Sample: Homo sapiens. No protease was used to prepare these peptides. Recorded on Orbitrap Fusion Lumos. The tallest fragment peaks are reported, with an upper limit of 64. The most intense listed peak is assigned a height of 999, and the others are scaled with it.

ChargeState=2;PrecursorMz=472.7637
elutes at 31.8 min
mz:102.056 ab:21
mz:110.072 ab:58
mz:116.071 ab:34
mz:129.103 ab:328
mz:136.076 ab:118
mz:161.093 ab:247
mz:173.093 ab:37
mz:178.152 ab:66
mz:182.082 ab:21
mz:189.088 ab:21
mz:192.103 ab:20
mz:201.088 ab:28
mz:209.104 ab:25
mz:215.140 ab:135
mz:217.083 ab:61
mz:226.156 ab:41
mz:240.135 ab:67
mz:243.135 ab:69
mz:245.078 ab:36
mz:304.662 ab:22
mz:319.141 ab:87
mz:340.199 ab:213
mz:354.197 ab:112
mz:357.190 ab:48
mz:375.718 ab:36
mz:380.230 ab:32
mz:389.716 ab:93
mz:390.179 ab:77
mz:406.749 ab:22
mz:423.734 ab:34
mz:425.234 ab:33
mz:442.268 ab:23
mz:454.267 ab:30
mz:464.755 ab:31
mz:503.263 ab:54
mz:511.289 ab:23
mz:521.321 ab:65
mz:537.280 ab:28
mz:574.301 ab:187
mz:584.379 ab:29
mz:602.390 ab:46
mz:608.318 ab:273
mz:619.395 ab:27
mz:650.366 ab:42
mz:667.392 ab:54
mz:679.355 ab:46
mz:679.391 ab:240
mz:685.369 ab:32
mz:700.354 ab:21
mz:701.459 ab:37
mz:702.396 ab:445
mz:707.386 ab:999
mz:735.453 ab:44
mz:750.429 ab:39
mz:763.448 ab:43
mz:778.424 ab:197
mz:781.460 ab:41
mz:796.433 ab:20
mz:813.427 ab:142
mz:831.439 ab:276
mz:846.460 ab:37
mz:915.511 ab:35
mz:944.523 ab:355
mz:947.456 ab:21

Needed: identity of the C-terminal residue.
That is tyrosine (Y).

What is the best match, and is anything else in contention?
IEKAIAHY
Probability: 0.95

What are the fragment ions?
- y(6), 702.40
- precursor, 944.52
- y(7), 831.44
- y(5), 574.30
- y(7)-H2O, 813.43
- a(2), 215.14
- immonium Y, 136.08
- y(2), 319.14
- y(3), 390.18
- b(2), 243.14
- immonium H, 110.07
- y(4), 503.26
- a(7), 735.45
- b(7), 763.45
- y(6)-NH3, 685.37
- b(4), 442.27
- immonium E, 102.06
- y(1), 182.08

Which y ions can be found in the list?
y1, y2, y3, y4, y5, y6 and y7.

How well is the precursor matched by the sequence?
Computed m/z 472.7636, giving +0.1 ppm error.

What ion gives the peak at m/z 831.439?
The annotation at m/z 831.439 is y(7), which stands for the last 7 residues (EKAIAHY), charge 1+.

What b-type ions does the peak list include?
b2, b4 and b7.